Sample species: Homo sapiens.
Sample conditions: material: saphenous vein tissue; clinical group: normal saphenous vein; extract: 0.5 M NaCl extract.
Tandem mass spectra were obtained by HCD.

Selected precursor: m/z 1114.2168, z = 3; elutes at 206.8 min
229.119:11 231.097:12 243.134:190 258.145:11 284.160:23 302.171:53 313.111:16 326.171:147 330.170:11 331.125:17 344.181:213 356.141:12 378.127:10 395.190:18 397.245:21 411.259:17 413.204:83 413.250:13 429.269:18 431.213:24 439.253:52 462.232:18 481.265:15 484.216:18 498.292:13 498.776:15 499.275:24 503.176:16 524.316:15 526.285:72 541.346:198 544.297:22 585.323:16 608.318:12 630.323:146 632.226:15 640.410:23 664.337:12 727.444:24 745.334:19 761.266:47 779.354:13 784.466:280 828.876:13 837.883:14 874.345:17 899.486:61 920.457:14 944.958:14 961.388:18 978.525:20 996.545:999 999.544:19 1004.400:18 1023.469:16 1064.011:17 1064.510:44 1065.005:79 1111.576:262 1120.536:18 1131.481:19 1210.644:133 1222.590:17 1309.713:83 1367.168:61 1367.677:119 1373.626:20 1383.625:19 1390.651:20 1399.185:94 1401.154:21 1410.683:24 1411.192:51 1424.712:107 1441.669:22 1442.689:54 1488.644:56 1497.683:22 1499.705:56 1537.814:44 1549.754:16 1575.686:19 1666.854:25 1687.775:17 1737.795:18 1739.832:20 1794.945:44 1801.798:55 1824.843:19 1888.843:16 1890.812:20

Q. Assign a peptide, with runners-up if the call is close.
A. LETLSPEEM[+15.9949]EELEKELDVVDPDGSVPVGLR
Certainty: 0.99

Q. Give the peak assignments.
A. 229.119: internal-LD | 231.097: internal-ET | 243.134: b2 | 258.145: internal-EK | 284.160: internal-SVP | 302.171: internal-TLS | 326.171: b3-H2O | 344.181: b3 | 431.213: internal-ETLS | 439.253: b4-H2O | 498.776: y10^2 | 503.176: internal-PEEM[+15.9949] | 524.316: y5-NH3 | 526.285: b5-H2O | 541.346: y5 | 544.297: b5 | 632.226: internal-PEEM[+15.9949]E | 640.410: y6 | 727.444: y7 | 761.266: internal-PEEM[+15.9949]EE | 784.466: y8 | 828.876: b14-H2O^2 | 837.883: b14^2 | 899.486: y9 | 978.525: y10-H2O | 996.545: y10 | 1111.576: y11 | 1210.644: y12 | 1309.713: y13 | 1367.168: y25-CH4SO^2 | 1367.677: y25-CH4SO^2 13C | 1390.651: y25-NH3^2 | 1399.185: y25^2 | 1410.683: y26-CH4SO^2 | 1411.192: y26-CH4SO^2 13C | 1424.712: y14 | 1442.689: y26^2 | 1537.814: y15 | 1549.754: y28^2 | 1666.854: y16 | 1794.945: y17

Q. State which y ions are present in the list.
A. y5, y6, y7, y8, y9, y10, y11, y12, y13, y14, y15, y16, y17, y25, y26 and y28.

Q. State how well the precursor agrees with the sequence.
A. The error is +0.2 ppm, given a calculated m/z of 1114.2166.